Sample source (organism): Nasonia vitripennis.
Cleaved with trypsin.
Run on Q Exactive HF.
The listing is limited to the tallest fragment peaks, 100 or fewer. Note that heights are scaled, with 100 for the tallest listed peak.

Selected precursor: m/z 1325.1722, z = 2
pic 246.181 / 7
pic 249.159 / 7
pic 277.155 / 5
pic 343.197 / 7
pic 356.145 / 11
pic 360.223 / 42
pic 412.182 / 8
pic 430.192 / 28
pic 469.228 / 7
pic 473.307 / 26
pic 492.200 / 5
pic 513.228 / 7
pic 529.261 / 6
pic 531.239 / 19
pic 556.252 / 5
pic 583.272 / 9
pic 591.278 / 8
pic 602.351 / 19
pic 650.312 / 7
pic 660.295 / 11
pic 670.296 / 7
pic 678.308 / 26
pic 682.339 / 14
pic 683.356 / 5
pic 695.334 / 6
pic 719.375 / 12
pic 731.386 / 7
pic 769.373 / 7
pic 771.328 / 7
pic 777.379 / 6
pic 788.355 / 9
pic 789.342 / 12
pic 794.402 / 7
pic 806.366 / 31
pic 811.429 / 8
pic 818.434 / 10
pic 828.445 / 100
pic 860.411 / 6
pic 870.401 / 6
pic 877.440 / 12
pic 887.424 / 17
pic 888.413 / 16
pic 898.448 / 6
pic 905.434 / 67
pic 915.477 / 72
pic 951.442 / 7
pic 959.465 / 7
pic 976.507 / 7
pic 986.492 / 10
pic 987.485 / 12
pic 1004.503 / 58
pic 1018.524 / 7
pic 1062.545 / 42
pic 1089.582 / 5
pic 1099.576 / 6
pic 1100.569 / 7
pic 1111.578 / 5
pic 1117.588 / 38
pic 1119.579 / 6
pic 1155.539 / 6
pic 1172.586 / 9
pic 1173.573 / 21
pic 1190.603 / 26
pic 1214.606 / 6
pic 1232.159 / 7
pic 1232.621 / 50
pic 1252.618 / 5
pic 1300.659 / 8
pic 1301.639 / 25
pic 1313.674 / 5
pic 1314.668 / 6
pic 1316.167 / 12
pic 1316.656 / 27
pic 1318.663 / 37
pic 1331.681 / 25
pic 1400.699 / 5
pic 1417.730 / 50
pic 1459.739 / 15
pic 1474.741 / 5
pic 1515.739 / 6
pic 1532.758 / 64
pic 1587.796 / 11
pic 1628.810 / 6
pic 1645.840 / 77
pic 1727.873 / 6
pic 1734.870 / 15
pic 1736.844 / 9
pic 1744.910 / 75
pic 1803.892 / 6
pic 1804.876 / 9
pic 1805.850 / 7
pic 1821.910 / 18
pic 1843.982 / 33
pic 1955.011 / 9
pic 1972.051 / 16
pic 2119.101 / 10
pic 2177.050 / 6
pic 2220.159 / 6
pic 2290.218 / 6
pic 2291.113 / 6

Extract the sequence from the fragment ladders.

The precursor ion at m/z 1325.1722 carries charge 2+, so its neutral mass is 2648.330 Da.

y ions: C-terminus first, starting mass water plus a proton (19.018):
y2 246.181: +227.163 = a mass that would fit K + V
y3 360.223: +114.042 = N
y4 473.307: +113.084 = L/I
y5 602.351: +129.044 = E
y6 731.386: +129.035 = E
y7 828.445: +97.059 = P
y8 915.477: +87.032 = S
y9 1062.545: +147.068 = F
y10 1190.603: +128.058 = Q
y11 1318.663: +128.060 = Q
y12 1417.730: +99.067 = V
y13 1532.758: +115.028 = D
y14 1645.840: +113.082 = L/I
y15 1744.910: +99.070 = V
y16 1843.982: +99.072 = V
y17 1972.051: +128.069 = Q
y18 2119.101: +147.050 = F
y19 2220.159: +101.058 = T
Gap from the last y ion to MH+: 429.18 = a stretch that the mass alone does not identify

Series: b; read from: N-terminus; start: a proton (1.007):
b 430.192: +429.185 = a stretch that the mass alone does not identify
b 531.239: +101.047 = T
b 678.308: +147.069 = F
b 806.366: +128.058 = Q
b 905.434: +99.068 = V
b 1004.503: +99.069 = V
b 1117.588: +113.085 = L/I
b 1232.621: +115.033 = D
b 1331.681: +99.060 = V
b 1459.739: +128.058 = Q
b 1587.796: +128.057 = Q
b 1734.870: +147.074 = F
b 1821.910: +87.040 = S
b 2177.050: +355.140 = a stretch that the mass alone does not identify

Together the steps give <429.185>TFQVVLDVQQFSPEELN<227.163>, with each open stretch written as its mass. Read L as L or I.

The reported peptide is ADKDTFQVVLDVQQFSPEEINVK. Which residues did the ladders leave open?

The gap of 429.185 is ADKD, calculated 429.186.
The gap of 227.163 is VK, calculated 227.163.
Whole peptide: calculated 2648.333 Da, measured 2648.330.

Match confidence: very high
Fragment annotation:
ion	m/z
y(2)	246.181
y(3)-NH3	343.197
internal PEE	356.145
y(3)	360.223
b(4)-H2O	412.182
b(4)	430.192
internal PEEI	469.228
y(4)	473.307
b(5)-H2O	513.228
b(5)	531.239
internal PEEIN	583.272
y(5)	602.351
a(6)	650.312
b(6)-H2O	660.295
b(6)	678.308
internal PEEINV	682.339
y(6)	731.386
b(7)-H2O	788.355
b(7)-NH3	789.342
b(14) 2+	794.402
b(7)	806.366
y(7)	828.445
a(8)	877.440
b(8)-H2O	887.424
b(8)-NH3	888.413
y(8)-NH3	898.448
b(8)	905.434
y(8)	915.477
a(9)	976.507
b(9)-H2O	986.492
b(9)-NH3	987.485
b(9)	1004.503
y(9)	1062.545
b(10)-H2O	1099.576
b(10)-NH3	1100.569
b(10)	1117.588
y(10)-H2O	1172.586
y(10)-NH3	1173.573
y(10)	1190.603
b(11)-H2O	1214.606
b(11)	1232.621
y(11)-H2O	1300.659
y(11)-NH3	1301.639
b(12)-H2O	1313.674
b(12)-H2O isotope	1314.668
prec-H2O 2+	1316.167
prec-NH3 2+	1316.656
y(11)	1318.663
b(12)	1331.681
y(12)-NH3	1400.699
y(12)	1417.730
b(13)	1459.739
y(13)-NH3	1515.739
y(13)	1532.758
b(14)	1587.796
y(14)-NH3	1628.810
y(14)	1645.840
y(15)-NH3	1727.873
b(15)	1734.870
y(15)	1744.910
b(16)-H2O	1803.892
b(16)-NH3	1804.876
b(16)	1821.910
y(16)	1843.982
y(17)-NH3	1955.011
y(17)	1972.051
y(18)	2119.101
b(19)	2177.050
y(19)	2220.159